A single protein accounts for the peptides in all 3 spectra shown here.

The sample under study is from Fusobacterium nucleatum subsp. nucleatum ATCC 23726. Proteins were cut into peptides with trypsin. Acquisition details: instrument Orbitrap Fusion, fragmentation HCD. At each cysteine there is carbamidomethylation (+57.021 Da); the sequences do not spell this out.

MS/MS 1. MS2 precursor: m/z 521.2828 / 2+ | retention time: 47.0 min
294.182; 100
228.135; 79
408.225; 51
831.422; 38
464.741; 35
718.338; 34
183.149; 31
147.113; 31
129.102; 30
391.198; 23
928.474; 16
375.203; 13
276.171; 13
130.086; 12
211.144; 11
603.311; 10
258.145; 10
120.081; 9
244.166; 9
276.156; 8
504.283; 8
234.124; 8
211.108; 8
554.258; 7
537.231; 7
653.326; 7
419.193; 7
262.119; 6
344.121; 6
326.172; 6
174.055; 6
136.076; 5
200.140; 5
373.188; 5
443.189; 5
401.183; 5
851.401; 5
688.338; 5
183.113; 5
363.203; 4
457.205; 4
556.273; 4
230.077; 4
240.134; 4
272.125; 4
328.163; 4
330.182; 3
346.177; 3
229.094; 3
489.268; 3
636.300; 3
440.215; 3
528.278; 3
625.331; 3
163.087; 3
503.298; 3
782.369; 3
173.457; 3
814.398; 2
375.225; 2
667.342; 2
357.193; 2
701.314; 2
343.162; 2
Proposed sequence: IPLDNNVEK
Confidence: 99%
Interpreted peaks: y7 (831.42) | y8²⁺ (464.74) | y6 (718.34) | a2 (183.15) | y1 (147.11) | y1-H2O (129.10) | y8 (928.47) | y1-NH3 (130.09) | b2 (211.14) | y5 (603.31) | y2-H2O (258.15) | y2 (276.16) | int(PLDNN) (554.26) | int(PLDNNV) (653.33) | int(DNN) (344.12) | int(PLD) (326.17) | int(DNNV) (443.19) | int(LDNN) (457.21) | int(NNV) (328.16) | y4 (489.27) | int(PLDN) (440.22) | y7-NH3 (814.40) | y3 (375.23) | b6 (667.34) | y6-NH3 (701.31) | int(LDN) (343.16)

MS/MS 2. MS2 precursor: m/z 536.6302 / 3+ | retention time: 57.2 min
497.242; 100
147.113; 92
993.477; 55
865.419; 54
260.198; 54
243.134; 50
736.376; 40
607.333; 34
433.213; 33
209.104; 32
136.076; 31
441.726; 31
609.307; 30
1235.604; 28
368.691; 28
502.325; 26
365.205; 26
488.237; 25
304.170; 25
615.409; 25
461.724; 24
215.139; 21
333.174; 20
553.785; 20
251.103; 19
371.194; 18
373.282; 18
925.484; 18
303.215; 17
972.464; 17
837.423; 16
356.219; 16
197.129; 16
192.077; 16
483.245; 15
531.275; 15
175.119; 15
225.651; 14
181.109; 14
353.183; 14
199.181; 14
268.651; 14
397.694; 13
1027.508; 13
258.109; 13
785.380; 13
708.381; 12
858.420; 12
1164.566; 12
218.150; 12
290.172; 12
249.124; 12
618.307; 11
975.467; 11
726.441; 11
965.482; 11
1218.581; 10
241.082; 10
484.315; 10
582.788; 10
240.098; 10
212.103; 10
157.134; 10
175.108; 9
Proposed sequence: AHRIEEEQIEIIK
Confidence: 99%
Interpreted peaks: b8²⁺ (497.24) | y1 (147.11) | b8 (993.48) | b7 (865.42) | y2 (260.20) | int(IE) (243.13) | b6 (736.38) | b5 (607.33) | b7²⁺ (433.21) | b2 (209.10) | b10-H2O²⁺ (609.31) | b10 (1235.60) | b6²⁺ (368.69) | y4 (502.33) | b3 (365.21) | b8-H2O²⁺ (488.24) | b5²⁺ (304.17) | y5 (615.41) | int(IE-CO) (215.14) | b9²⁺ (553.79) | int(EQI) (371.19) | y3 (373.28) | a7 (837.42) | int(IEI) (356.22) | a2 (181.11) | int(EQI-H2O) (353.18) | int(EQ) (258.11) | a6 (708.38) | b10²⁺ (618.31) | b8-H2O (975.47) | y6-NH3 (726.44) | a8 (965.48) | b10-NH3 (1218.58) | y4-H2O (484.32) | int(EQ-H2O) (240.10)

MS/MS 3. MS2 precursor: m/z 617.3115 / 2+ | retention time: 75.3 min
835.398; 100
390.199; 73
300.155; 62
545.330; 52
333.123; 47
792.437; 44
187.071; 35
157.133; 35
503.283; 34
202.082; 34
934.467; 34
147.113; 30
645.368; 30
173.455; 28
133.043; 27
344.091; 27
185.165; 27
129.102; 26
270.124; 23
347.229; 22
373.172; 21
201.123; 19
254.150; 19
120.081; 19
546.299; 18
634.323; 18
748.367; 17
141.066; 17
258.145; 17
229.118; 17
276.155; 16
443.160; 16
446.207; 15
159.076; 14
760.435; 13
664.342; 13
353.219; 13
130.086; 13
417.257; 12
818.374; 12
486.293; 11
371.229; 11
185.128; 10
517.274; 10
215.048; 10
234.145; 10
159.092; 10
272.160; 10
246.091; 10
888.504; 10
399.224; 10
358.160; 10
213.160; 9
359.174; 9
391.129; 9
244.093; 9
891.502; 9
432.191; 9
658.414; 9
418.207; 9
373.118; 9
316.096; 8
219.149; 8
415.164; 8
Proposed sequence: ADLVSNMINEK
Confidence: 99%
Interpreted peaks: y7 (835.40) | y3 (390.20) | b3 (300.16) | int(SNM) (333.12) | b2 (187.07) | y4 (503.28) | y8 (934.47) | y1 (147.11) | y1-H2O (129.10) | y3-NH3 (373.17) | y5 (634.32) | y6 (748.37) | y2-H2O (258.15) | y2 (276.16) | int(SNMI) (446.21) | a2 (159.08) | y1-NH3 (130.09) | y7-NH3 (818.37) | a4 (371.23) | a3 (272.16) | b4 (399.22) | int(NMI) (359.17) | int(VSNM) (432.19) | y7²⁺ (418.21)

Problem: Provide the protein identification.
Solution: Glycine--tRNA ligase beta subunit (glyS, Q8RH44).

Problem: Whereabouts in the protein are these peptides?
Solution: AHRIEEEQIEIIK (93-105), IPLDNNVEK (332-340), ADLVSNMINEK (389-399).

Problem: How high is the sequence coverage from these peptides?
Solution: 33 of the 686 residues, or 5%.